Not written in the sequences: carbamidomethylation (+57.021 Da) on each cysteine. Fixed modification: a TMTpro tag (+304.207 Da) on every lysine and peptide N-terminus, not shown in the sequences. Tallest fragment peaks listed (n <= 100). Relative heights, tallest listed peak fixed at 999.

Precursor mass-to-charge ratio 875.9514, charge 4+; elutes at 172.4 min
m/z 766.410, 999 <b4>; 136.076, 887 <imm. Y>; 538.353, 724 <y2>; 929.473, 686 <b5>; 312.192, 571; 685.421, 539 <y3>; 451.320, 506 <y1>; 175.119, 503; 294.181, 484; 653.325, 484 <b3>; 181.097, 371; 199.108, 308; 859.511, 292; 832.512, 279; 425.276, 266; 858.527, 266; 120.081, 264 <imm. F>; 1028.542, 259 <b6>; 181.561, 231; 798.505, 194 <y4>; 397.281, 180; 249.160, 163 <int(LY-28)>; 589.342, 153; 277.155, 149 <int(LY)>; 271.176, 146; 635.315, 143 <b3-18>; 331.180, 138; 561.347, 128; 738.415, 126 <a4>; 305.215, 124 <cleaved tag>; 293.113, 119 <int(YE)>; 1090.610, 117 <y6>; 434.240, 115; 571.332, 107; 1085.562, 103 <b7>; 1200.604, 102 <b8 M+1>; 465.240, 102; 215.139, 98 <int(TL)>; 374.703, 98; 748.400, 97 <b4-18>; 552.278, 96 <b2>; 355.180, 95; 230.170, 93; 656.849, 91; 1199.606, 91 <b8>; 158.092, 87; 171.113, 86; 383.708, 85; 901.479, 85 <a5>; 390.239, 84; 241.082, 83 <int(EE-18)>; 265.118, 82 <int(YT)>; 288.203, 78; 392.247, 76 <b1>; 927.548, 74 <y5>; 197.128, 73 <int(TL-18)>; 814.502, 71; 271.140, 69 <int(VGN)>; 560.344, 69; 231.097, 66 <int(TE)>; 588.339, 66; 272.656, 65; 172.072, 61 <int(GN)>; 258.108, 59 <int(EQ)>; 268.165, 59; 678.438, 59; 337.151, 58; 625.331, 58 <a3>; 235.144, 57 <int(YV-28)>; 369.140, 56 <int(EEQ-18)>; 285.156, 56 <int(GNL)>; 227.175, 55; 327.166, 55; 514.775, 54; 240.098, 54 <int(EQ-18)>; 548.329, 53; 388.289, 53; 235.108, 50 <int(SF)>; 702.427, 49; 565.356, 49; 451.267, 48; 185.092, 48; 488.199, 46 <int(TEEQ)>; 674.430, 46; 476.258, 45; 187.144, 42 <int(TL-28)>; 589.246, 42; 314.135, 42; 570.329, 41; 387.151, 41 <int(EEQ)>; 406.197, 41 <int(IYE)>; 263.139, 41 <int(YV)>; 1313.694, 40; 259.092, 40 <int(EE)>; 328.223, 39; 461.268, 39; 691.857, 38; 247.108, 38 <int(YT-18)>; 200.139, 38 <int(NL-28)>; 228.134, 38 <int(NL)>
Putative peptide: SCTLYVGNLSFYTTEEQIYELFSK
Chance of being right: 99%
Error: +1.3 ppm
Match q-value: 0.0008
Organism: Homo sapiens
Measured neutral mass: 3499.776 Da

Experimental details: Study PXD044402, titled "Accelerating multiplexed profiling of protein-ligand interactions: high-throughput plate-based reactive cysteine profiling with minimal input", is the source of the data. Sample species: Homo sapiens. HEK293T lysate (10–20 µg) treated with compounds (50 µM, 1 h), DBIA probe labelling, SP3 one-pot digestion (Lys-C/trypsin), TMT 18-plex labelling, streptavidin enrichment of probe-labelled cysteine peptides, fractionation, Orbitrap Eclipse LC-MS/MS. Experimental condition: strain: HEK293T; material: cell lysate; extract: DBIA-labelled cysteine peptides, streptavidin enrichment. Enzyme: trypsin. Mass spectrometer: Orbitrap Eclipse. Fragmentation method: HCD.